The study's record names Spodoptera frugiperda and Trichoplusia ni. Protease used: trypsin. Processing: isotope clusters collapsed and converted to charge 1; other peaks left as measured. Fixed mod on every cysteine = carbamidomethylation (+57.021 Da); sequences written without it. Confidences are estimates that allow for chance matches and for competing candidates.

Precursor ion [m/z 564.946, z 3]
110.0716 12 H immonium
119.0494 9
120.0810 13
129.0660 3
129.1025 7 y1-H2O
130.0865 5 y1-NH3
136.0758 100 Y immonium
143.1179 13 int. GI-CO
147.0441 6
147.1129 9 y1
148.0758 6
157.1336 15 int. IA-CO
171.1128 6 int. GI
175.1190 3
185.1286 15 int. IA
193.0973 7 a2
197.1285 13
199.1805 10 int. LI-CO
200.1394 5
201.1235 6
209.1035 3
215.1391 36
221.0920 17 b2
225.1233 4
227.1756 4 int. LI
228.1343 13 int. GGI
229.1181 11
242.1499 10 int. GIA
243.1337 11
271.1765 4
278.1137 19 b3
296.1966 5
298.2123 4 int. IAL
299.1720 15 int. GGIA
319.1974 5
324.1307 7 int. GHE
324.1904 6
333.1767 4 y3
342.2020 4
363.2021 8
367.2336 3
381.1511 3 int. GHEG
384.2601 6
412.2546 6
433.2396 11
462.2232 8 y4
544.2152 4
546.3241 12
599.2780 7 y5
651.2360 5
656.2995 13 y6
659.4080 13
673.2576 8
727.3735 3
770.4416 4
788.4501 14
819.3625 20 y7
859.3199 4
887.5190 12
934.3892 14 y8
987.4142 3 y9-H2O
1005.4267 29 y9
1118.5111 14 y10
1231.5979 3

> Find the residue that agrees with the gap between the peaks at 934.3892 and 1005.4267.
The separation is 71.0375, consistent with alanine (A) at residue mass 71.0371.

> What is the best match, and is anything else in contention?
YGGIALIADYGHEGEK (prob. 0.99)

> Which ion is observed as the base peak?
That peak, m/z 136.0758, is Y immonium: the immonium ion of tyrosine.

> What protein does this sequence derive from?
Protein arginine methyltransferase NDUFAF7 (SFRICE_028539, A0A2H1V8W4, Spodoptera frugiperda), residues 340 to 355 (not unique: other genes encoding it, 1).